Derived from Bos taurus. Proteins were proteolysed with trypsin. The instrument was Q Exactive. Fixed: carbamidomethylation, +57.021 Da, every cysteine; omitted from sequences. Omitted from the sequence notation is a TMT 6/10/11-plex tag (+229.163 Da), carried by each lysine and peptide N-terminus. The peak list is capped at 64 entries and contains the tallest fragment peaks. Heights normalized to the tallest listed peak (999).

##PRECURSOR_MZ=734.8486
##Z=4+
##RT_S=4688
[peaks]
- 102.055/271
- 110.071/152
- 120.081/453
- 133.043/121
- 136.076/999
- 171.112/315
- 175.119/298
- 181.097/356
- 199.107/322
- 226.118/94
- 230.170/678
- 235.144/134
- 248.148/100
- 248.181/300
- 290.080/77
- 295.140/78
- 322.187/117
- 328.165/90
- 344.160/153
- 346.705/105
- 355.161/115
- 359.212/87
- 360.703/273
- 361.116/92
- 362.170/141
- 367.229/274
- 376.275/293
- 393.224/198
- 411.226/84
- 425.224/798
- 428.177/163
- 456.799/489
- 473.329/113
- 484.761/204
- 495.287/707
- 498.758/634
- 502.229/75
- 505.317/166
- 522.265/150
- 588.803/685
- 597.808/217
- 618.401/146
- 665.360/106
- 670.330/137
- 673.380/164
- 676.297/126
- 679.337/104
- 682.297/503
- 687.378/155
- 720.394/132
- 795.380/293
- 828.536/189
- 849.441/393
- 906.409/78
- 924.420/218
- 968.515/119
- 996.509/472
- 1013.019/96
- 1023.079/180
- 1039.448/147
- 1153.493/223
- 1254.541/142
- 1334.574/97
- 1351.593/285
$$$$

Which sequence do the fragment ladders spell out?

Converting the precursor at m/z 734.8486 (4+) to neutral mass gives 2935.365 Da.

Reading from the C-terminal end, the y series starts at water plus a proton (19.018):
y1 175.119: +156.101 = R
y2 322.187: +147.068 = F
y3 393.224: +71.037 = A
y4 522.265: +129.041 = E
y5 682.297: +160.032 = C(+57.02)
y6 795.380: +113.083 = L/I
y7 924.420: +129.040 = E
y8 1039.448: +115.028 = D
y9 1153.493: +114.045 = N
y10 1254.541: +101.048 = T
y11 1351.593: +97.052 = P
Last y ion to MH+: 1584.78 = an unresolved gap

From the N-terminus, the b series, with one proton (1.007) as its origin:
b1 367.229: +366.222 = H with the terminal +229.16
b2 495.287: +128.058 = Q
b4 720.394: +225.107 = a gap that could be P + Q
b5 849.441: +129.047 = E
b6 996.509: +147.068 = F

Joining the ladders at b 996.509 and y 1351.593: 589.28 = an unresolved gap

From these steps alone: HQ<gap 225.107>EF<gap 589.28>PTNDELCEAFR. Leu and Ile weigh the same, so both are written L.

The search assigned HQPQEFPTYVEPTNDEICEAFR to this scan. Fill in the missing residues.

225.107: PQ, 225.111 by calculation
589.28: PTYVE, 589.275 by calculation
Peptide mass: 2935.365 Da (calculated).

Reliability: confident, 99%
Assigned peaks: E immonium at 102.055, H immonium at 110.071, F immonium at 120.081, C(cam) immonium at 133.043, Y immonium at 136.076, internal PT-CO at 171.112, y1 at 175.119, internal PT-H2O at 181.097, internal PT at 199.107, internal QP at 226.118, cleaved tag at 230.170, b2^2+ at 248.148, internal CE at 290.080, y2 at 322.187, internal PTY-H2O at 344.160, internal PQE at 355.161, b4^2+ at 360.703, internal CEA at 361.116, internal PTY at 362.170, b1 at 367.229, y3 at 393.224, b5^2+ at 425.224, internal PTND at 428.177, b2 at 495.287, b6^2+ at 498.758, internal PQEF at 502.229, y4 at 522.265, b8-H2O^2+ at 588.803, b8^2+ at 597.808, b9-H2O^2+ at 670.330, y11^2+ at 676.297, b9^2+ at 679.337, y5 at 682.297, b4 at 720.394, y6 at 795.380, b5 at 849.441, y7-H2O at 906.409, y7 at 924.420, a6 at 968.515, b6 at 996.509, y8 at 1039.448, y9 at 1153.493, y10 at 1254.541, y11-NH3 at 1334.574, y11 at 1351.593